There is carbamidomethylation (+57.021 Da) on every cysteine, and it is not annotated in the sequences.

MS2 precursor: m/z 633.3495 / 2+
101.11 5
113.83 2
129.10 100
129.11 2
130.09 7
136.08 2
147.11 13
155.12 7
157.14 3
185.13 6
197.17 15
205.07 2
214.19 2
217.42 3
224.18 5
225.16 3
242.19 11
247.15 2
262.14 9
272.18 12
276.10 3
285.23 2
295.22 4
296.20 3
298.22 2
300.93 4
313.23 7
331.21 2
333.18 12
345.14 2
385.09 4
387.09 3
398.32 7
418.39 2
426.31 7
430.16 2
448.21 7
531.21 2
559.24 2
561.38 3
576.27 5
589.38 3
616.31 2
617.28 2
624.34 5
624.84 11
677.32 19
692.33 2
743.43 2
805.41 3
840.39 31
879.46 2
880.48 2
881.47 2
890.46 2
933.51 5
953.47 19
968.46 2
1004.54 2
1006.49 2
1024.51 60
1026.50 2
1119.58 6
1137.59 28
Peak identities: 147.11 = y1, 262.14 = y2, 333.18 = y3, 448.21 = y4, 576.27 = y5, 677.32 = y6, 840.39 = y7, 953.47 = y8, 1024.51 = y9, 1137.59 = y10, 242.19 = b2, 313.23 = b3, 426.31 = b4, 589.38 = b5, 933.51 = b8, 1119.58 = b10, 129.10 = y1-H2O, 130.09 = y1-NH3, 559.24 = y5-NH3, 224.18 = b2-H2O, 225.16 = b2-NH3, 295.22 = b3-H2O, 296.20 = b3-NH3, 101.11 = a1, 214.19 = a2, 285.23 = a3, 398.32 = a4, 561.38 = a5, 624.34 = precursor-H2O++, 624.84 = precursor-NH3++, 157.14 = int. LA-CO, 185.13 = int. LA, 298.22 = int. LAL, 345.14 = int. TQD, 430.16 = int. QDAD, 136.08 = imm(Y)
Best match: KLALYTQDADK (99%)
Modified residues: none
Mass error: +14.3 ppm
Bonds covered: 10 of 10
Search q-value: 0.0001
Measured neutral mass: 1264.684 Da
Order not shown by the fragments: none

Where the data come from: Conditions of this sample: material: bacterial cells; medium: meat simulation medium; time: exponential growth phase. Proteins were proteolysed with trypsin. Acquisition: HCD on Q Exactive HF-X.